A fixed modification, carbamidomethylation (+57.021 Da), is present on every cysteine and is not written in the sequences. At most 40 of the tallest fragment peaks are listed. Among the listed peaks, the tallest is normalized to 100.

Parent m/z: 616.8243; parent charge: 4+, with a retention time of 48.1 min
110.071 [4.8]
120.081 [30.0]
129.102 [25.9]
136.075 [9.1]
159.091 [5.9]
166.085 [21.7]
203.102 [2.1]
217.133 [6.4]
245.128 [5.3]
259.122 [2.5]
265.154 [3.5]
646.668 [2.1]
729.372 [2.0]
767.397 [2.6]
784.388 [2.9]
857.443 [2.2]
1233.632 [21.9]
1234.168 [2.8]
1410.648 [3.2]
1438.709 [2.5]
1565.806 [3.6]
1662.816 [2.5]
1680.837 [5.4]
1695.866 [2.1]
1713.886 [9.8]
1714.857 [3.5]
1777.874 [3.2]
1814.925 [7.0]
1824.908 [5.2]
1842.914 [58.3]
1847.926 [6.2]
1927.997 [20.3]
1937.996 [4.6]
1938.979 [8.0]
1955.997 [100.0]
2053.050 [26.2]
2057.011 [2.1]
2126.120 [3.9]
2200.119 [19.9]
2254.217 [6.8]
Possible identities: {"FKDVRPPHVKADHADEIPFVF": "90%"}
PTMs: none; Chemical formula: C116H170N30O30; Explained intensity: 73%; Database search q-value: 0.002; Source protein: Acylcarnitine hydrolase (Ces2c, Q91WG0); Location: 447-467; Organism: Mus musculus; Residues the ladder does not order: F1-D15
Ion assignments: [(166.085, "y1 +F"), (265.154, "y2 +V"), (1713.886, "b15"), (857.443, "b15^2+"), (1842.914, "b16 +E"), (1955.997, "b17 +I"), (2053.050, "b18 +P"), (2200.119, "b19 +F"), (1695.866, "b15-H2O"), (1824.908, "b16-H2O"), (1937.996, "b17-H2O"), (1938.979, "b17-NH3"), (1814.925, "a16"), (1927.997, "a17"), (217.133, "int(PF-CO)"), (245.128, "int(PF)"), (110.071, "immonium H"), (120.081, "immonium F")]

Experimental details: The biological source of the sample is Mus musculus. The spectra come from peptides that were not subjected to protease digestion. Mass spectrometer used: Q Exactive.